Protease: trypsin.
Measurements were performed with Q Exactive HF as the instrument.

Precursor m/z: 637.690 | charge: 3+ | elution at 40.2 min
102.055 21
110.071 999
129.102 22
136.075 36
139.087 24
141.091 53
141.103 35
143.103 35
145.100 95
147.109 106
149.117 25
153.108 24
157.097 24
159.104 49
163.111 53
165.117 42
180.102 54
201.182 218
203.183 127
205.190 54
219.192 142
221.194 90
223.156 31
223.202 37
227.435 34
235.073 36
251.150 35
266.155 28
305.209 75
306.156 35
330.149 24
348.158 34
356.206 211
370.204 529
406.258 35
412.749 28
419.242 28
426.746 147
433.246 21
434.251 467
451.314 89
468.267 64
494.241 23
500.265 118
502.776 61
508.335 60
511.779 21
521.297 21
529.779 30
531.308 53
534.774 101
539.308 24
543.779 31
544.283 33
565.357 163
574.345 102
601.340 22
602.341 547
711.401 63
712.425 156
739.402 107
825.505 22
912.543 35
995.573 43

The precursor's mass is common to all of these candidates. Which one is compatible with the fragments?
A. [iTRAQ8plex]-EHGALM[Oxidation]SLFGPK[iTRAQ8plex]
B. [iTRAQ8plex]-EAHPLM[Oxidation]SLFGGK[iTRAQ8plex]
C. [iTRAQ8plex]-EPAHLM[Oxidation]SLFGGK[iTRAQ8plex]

C, which is [iTRAQ8plex]-EPAHLM[Oxidation]SLFGGK[iTRAQ8plex]. Matched b and y ions per candidate: 3 for A, 12 for B and 14 for C.

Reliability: secure, 99%
Assigned peaks:
102.06,immonium E
110.07,immonium H
223.16,int(HL-CO)
235.07,int(M[Oxidation]S)
251.15,int(HL)
305.21,intact tag
306.16,int(PAH)
330.15,int(LM[Oxidation]S-H2O)
348.16,int(LM[Oxidation]S)
370.20,b4++
406.26,a1
426.75,b5++
434.25,b1
451.31,y1
500.27,b6++
508.34,y2
531.31,b2
534.77,b7-H2O++
543.78,b7++
544.28,b7++ isotope
565.36,y3
574.35,a3
602.34,b3
711.40,a4
712.43,y4
739.40,b4
825.51,y5
912.54,y6
995.57,y7-CH4SO